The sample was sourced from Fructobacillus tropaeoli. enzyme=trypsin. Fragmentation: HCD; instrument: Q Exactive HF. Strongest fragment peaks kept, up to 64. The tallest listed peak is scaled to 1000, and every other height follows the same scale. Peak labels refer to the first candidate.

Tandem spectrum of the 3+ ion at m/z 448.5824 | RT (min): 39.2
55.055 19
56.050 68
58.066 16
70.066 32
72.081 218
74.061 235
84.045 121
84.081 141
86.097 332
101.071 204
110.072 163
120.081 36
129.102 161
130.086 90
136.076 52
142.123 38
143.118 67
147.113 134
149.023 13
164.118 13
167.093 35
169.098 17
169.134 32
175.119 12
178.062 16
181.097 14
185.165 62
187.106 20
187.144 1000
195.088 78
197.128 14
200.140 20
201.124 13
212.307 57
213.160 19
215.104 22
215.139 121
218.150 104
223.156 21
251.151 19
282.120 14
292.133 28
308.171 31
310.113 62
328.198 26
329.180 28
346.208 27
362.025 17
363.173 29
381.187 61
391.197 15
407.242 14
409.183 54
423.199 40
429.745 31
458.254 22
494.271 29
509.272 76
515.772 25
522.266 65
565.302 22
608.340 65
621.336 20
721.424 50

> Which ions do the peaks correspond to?
147.113 y1 +K | 74.061 y1 2+ | 218.150 y2 +A | 346.208 y3 +Q | 509.272 y4 +Y | 608.340 y5 +V | 721.424 y6 +L | 429.745 y7 2+ +H | 458.254 y8 2+ +G | 515.772 y9 2+ +D | 565.302 y10 2+ +V | 215.139 b2 +TL | 129.102 y1-H2O | 130.086 y1-NH3 | 200.140 y2-H2O | 201.124 y2-NH3 | 328.198 y3-H2O | 329.180 y3-NH3 | 197.128 b2-H2O | 187.144 a2 | 167.093 int. GH-CO | 185.165 int. LV-CO | 187.106 int. VD-CO | 195.088 int. GH | 213.160 int. LV | 215.104 int. VD | 223.156 int. HL-CO | 251.151 int. HL | 308.171 int. GHL | 310.113 int. DGH | 391.197 int. VYQ | 407.242 int. GHLV | 409.183 int. VDGH | 423.199 int. DGHL | 72.081 imm(V) | 84.045 imm(Q-NH3) | 84.081 imm(K-NH3) | 86.097 imm(L/I) | 101.071 imm(Q) | 110.072 imm(H) | 136.076 imm(Y)

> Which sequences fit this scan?
TLVDGHLVYQAK
ID confidence: very high, 99%

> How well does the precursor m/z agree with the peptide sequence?
m/z calculated: 448.5821. Resulting error: +0.6 ppm.